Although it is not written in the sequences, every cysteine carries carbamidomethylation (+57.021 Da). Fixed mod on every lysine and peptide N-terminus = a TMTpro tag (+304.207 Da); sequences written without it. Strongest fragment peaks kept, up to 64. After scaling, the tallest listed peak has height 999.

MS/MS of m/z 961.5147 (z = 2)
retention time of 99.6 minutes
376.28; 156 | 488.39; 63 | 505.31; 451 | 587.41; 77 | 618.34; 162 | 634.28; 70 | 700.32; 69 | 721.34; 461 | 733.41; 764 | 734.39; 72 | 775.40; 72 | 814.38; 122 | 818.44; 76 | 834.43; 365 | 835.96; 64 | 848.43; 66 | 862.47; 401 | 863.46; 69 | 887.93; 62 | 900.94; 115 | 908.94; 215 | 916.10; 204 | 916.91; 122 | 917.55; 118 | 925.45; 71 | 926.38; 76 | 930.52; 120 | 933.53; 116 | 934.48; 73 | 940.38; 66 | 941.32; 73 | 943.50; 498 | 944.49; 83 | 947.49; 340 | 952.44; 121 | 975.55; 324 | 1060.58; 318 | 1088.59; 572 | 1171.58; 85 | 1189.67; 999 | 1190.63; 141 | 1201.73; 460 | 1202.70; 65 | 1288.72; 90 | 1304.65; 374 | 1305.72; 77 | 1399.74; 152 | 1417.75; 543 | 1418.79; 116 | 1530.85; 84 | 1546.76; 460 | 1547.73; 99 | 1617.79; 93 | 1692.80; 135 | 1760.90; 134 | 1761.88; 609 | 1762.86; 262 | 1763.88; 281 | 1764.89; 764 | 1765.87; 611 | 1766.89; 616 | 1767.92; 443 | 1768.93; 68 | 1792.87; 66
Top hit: AELDELLISELCGR
Certainty: 99%
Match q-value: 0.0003; From protein: Transcriptional regulator, TetR family (KY5_6566c, A0A291QJC5); Observed mass: 1921.015 Da; Residues whose order the peaks leave open: E10-L11, C12-R14
Interpreted peaks:
- 634.28: y_5
- 721.34: y_6
- 834.43: y_7
- 947.49: y_8
- 1060.58: y_9
- 1189.67: y_10
- 1304.65: y_11
- 1417.75: y_12
- 1546.76: y_13
- 376.28: b_1
- 618.34: b_3
- 733.41: b_4
- 862.47: b_5
- 975.55: b_6
- 1088.59: b_7
- 1201.73: b_8
- 1288.72: b_9
- 1530.85: b_11
- 930.52: y_8-NH3
- 1171.58: y_10-H2O
- 505.31: y_4 or b_2
- 1399.74: b_10-H2O or y_12-H2O
- 952.44: p-H2O++
- 734.39: b_4 isotope
- 863.46: b_5 isotope
- 1190.63: y_10 isotope
- 1202.70: b_8 isotope
- 1305.72: y_11 isotope
- 1418.79: y_12 isotope
- 1547.73: y_13 isotope

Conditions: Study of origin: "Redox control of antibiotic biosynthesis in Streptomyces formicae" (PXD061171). Species: Streptomyces formicae. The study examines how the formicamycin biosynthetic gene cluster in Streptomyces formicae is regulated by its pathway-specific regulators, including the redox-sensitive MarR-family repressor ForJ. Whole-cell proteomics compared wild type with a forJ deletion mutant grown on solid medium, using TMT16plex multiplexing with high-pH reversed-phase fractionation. The sample: material: whole-cell biomass; medium: SFM agar; time: 5 days growth. enzyme=trypsin. MS/MS on Orbitrap Eclipse, fragmentation by CID. Fragment masses are of low resolution, good to about 0.5 m/z.